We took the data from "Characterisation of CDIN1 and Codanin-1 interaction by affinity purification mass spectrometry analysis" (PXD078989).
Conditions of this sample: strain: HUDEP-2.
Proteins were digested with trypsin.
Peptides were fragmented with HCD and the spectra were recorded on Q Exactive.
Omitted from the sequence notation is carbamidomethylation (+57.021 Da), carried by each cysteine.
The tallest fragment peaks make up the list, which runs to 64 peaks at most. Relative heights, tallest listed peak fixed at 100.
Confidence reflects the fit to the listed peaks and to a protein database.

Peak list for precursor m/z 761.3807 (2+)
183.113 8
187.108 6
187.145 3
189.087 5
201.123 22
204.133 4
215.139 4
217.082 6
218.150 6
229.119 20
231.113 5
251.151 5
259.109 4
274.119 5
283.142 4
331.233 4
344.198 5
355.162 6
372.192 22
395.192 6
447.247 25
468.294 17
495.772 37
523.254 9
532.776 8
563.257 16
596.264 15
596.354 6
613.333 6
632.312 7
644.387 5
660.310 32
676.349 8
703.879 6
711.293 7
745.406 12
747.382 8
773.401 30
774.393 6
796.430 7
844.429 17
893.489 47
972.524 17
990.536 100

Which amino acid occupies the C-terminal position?
K, lysine.

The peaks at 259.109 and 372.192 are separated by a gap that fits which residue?
The gap comes to 113.083. The residue that fits is leucine or isoleucine (L/I), residue mass 113.084.

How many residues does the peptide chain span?
Residue count: 13.

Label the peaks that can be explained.
y2	218.150
y3	331.233
y4	468.294
y5	596.354
y7	796.430
y8	893.489
y8(2+)	447.247
y9	990.536
y9(2+)	495.772
b2	259.109
b3	372.192
b10(2+)	596.264
y2-NH3	201.123
y9-H2O	972.524
b3-NH3	355.162
a2	231.113
a3	344.198
int. HL	251.151
int. PPAE	395.192
int. PPAEQ	523.254
int. PAEQH	563.257
int. PPAEQH	660.310

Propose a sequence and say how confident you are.
(-17.03)-QFLCPPAEQHLAK (prob. 99%)

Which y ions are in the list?
y2, y3, y4, y5, y7, y8 and y9.

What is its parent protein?
Codanin-1 (CDAN1, Q8IWY9), residues 1068 to 1080.